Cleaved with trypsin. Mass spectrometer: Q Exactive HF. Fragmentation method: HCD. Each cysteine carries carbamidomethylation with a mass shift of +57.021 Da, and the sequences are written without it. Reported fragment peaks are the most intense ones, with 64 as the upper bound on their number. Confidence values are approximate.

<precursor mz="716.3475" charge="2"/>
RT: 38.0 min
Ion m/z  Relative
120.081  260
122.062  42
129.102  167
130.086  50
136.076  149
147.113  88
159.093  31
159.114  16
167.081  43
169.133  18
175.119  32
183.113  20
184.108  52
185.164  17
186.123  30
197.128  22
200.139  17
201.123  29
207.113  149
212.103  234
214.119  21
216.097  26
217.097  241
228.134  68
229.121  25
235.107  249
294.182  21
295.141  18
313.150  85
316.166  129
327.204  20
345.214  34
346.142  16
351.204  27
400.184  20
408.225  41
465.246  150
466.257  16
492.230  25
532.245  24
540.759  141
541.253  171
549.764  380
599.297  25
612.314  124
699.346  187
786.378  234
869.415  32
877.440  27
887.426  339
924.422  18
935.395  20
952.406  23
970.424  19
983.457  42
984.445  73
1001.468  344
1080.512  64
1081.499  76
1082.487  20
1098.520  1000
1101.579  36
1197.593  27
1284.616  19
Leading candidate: FSVPNTSSFGGGFK (99%)
PTMs: none; Elemental formula: C66H94N16O20; Theoretical neutral mass: 1430.6830 Da; Precursor neutral mass: 1430.680 Da; Stretches of unproven order: none
Identified fragments: {"Imm-F": 120.081, "y1-H2O": 129.102, "y1-NH3": 130.086, "y1": 147.113, "int. VP-CO": 169.133, "int. PN-CO": 184.108, "int. VP": 197.128, "a2": 207.113, "int. PN": 212.103, "int. NT": 216.097, "b2-H2O": 217.097, "b2": 235.107, "y2": 294.182, "int. PNT-H2O": 295.141, "int. PNT": 313.150, "b3-H2O": 316.166, "y3": 351.204, "int. PNTS": 400.184, "y4": 408.225, "y5": 465.246, "y10-H2O^2+": 492.230, "y11-H2O^2+": 540.759, "y11-NH3^2+": 541.253, "y11^2+": 549.764, "y12^2+": 599.297, "y6": 612.314, "y7": 699.346, "y8": 786.378, "y9-H2O": 869.415, "y9": 887.426, "y10-H2O": 983.457, "y10-NH3": 984.445, "y10": 1001.468, "y11-H2O": 1080.512, "b11": 1081.499, "y11": 1098.520, "y12": 1197.593, "y13": 1284.616}